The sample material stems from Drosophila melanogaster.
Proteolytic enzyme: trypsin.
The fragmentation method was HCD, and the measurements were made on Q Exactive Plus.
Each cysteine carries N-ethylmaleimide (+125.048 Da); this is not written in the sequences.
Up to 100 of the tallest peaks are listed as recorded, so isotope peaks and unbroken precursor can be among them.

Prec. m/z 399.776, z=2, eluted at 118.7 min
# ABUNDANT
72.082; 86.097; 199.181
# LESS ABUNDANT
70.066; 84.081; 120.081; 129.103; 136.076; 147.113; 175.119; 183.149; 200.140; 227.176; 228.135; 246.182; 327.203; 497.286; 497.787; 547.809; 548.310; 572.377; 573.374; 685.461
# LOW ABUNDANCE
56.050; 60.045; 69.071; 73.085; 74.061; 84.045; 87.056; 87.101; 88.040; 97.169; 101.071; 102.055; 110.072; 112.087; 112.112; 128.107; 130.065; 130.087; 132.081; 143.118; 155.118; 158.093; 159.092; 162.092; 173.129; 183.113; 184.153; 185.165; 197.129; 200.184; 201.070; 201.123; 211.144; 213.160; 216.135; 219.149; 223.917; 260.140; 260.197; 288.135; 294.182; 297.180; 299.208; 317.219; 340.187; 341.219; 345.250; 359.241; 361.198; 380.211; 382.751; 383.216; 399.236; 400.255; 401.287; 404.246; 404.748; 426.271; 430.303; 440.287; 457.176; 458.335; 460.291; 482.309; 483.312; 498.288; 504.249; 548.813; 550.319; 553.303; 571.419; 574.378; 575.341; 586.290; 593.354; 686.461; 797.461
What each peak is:
147.11: y1 +K
246.18: y2 +V
345.25: y3 +V
458.34: y4 +L
572.38: y5 +N
685.46: y6 +L
227.18: b2 +LL
341.22: b3 +N
129.10: y1-H2O
130.09: y1-NH3
199.18: a2
185.17: LV-CO internal
200.14: LN-CO internal
213.16: LV internal
228.14: LN internal
327.20: NLV internal
426.27: NLVV internal
440.29: LNLV internal
72.08: imm. V
84.08: imm. K-NH3
86.10: imm. L/I
87.06: imm. N
73.09: imm. V isotope
87.10: imm. L/I isotope
200.18: a2 isotope
686.46: y6 isotope
Leading candidate: LLNLVVK
Est. probability: 0.95
Not ruled out: none in contention
Modified residues: none; Formula: C38H71N9O9; Calculated monoisotopic mass: 797.5375 Da; Cleavages seen: 6 of 6; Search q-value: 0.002; Protein: LD01527p (ssp3, Q9VJ35); Taxon: Drosophila melanogaster; Precursor neutral mass: 797.537 Da; Order not shown by the fragments: none